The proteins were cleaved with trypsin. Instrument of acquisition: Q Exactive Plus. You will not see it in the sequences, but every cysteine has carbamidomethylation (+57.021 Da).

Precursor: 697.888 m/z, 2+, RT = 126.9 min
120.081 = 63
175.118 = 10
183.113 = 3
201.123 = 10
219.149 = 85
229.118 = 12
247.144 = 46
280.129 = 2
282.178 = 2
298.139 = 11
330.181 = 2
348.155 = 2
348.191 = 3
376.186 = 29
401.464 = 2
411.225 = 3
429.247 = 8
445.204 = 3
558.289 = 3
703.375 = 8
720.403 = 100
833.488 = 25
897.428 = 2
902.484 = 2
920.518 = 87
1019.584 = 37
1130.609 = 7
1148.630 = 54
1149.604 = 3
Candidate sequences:
* FVEVSLPYSVVR 99%
PTMs: none
Cleavages seen: 6 of 11
Order not fixed by the main ion series: F1-V2, P7-V11
Identified fragments: 120.081 is imm(F) | 175.118 is y1 | 183.113 is int. SL-H2O | 201.123 is int. SL | 219.149 is a2 | 229.118 is int. VE | 247.144 is b2 | 348.155 is int. PYS | 348.191 is a3 | 376.186 is b3 | 703.375 is y6-NH3 | 720.403 is y6 | 833.488 is y7 | 920.518 is y8 | 1019.584 is y9 | 1130.609 is y10-H2O | 1148.630 is y10